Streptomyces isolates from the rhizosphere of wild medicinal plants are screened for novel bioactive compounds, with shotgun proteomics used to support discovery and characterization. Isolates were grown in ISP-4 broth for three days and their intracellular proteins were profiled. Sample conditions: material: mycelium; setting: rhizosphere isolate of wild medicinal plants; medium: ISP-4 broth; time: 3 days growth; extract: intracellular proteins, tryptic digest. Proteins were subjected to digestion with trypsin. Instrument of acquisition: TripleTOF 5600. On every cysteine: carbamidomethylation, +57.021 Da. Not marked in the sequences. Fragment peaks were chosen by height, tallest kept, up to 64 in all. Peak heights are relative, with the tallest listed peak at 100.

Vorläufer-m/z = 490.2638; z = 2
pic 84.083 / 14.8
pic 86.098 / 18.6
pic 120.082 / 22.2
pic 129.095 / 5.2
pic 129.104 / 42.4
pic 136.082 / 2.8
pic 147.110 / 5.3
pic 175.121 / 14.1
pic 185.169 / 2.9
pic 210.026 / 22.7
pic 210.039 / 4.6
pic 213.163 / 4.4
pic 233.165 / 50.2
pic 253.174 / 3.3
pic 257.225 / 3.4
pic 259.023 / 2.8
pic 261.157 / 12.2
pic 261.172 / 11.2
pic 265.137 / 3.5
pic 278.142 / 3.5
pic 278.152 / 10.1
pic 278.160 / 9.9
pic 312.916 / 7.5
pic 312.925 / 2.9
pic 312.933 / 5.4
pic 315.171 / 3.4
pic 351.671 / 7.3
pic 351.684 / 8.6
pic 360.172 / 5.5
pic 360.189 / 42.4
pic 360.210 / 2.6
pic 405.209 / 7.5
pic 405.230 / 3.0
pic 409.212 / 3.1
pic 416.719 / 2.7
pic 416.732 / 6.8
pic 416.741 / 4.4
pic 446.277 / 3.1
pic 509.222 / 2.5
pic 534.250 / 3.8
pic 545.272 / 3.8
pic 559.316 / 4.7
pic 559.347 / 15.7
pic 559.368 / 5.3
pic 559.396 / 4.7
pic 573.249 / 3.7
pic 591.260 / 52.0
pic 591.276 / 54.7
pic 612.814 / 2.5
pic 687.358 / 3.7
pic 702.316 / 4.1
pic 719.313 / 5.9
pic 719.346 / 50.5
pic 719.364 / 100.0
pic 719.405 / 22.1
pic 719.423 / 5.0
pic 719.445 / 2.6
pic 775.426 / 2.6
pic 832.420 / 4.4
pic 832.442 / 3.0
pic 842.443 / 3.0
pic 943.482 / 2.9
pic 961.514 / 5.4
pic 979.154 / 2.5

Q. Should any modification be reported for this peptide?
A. No modifications to list.

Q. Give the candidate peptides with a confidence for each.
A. {"FIKGETER": "99%"}

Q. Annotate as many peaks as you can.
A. 86.098 [immonium L/I], 120.082 [immonium F], 175.121 [y1], 233.165 [a2], 261.157 [b2], 351.671 [y6-NH3++], 360.189 [y6++], 405.209 [y3], 416.732 [y7++], 446.277 [b4], 534.250 [y4], 591.276 [y5], 719.364 [y6], 832.442 [y7]

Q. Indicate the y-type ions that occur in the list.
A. y1, y3, y4, y5, y6 and y7.

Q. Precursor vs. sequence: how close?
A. Compared with the calculated m/z (490.2640), the error amounts to -0.4 ppm.